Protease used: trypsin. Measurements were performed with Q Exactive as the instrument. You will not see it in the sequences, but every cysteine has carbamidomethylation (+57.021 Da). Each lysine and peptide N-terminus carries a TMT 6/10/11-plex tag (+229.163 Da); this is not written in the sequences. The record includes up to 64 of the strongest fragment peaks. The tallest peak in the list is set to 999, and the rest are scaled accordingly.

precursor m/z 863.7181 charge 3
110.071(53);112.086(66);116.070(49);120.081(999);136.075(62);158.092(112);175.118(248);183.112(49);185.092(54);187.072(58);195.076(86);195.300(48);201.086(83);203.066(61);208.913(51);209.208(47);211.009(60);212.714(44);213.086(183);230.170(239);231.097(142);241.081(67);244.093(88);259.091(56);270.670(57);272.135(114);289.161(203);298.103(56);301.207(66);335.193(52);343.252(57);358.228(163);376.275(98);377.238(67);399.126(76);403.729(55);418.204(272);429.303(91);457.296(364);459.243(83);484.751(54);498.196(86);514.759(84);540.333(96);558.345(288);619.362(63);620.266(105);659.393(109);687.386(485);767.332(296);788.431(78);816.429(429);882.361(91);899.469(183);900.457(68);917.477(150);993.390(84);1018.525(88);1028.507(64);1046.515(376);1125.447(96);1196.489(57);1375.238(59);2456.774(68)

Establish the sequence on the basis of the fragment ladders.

For precursor m/z 863.7181 and charge 3+: neutral mass 2588.132 Da.

Stepping through the y ions from the C-terminus, beginning from water plus a proton (19.018):
y1 175.118: +156.100 = R
y2 289.161: +114.043 = N
y3 418.204: +129.043 = E
y5 620.266: +202.062 = a gap that fits A + M, or D + S (order open)
y6 767.332: +147.066 = F
y7 882.361: +115.029 = D
y9 1125.447: +243.086 = a gap that fits D + Q, or E + N, or G + W (order open)
y10 1196.489: +71.042 = A
From: last y ion; to: whole peptide (MH+); difference: 1392.65 = residues left unassigned

b series, read from the N-terminus, beginning at a proton (1.007):
b1 301.207: +300.200 = A with the terminal +229.16
b2 358.228: +57.021 = G
b3 457.296: +99.068 = V
b4 558.345: +101.049 = T
b5 687.386: +129.041 = E
b6 816.429: +129.043 = E
b7 917.477: +101.048 = T
b8 1046.515: +129.038 = E

From b 1046.515, y 1196.489 and the neutral mass: 347.14 = residues left unassigned

So far the sequence reads AGVTEETE[347.14]A[243.086]DF[202.062]ENR, with masses in place of the unread parts.

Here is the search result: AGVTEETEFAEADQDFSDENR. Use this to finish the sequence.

FAE accounts for the 347.14 gap (calc. 347.148).
DQ accounts for the 243.086 gap (calc. 243.086).
SD accounts for the 202.062 gap (calc. 202.059).
Whole peptide: calculated 2588.135 Da, measured 2588.132.

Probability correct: 0.99
Explained peaks:
mz,ion
112.086,immonium R-NH3
120.081,immonium F
158.092,y1-NH3
175.118,y1
187.072,internal AD
201.086,internal AE
203.066,internal SD
213.086,internal TE-H2O
230.170,tag ion
231.097,internal TE
241.081,internal EE-H2O
244.093,internal DQ
259.091,internal EE
272.135,y2-NH3
289.161,y2
301.207,b1
358.228,b2
418.204,y3
429.303,a3
457.296,b3
540.333,b4-H2O
558.345,b4
620.266,y5
659.393,a5
687.386,b5
767.332,y6
788.431,a6
816.429,b6
882.361,y7
899.469,b7-H2O
917.477,b7
993.390,y8-NH3
1018.525,a8
1028.507,b8-H2O
1046.515,b8
1125.447,y9
1196.489,y10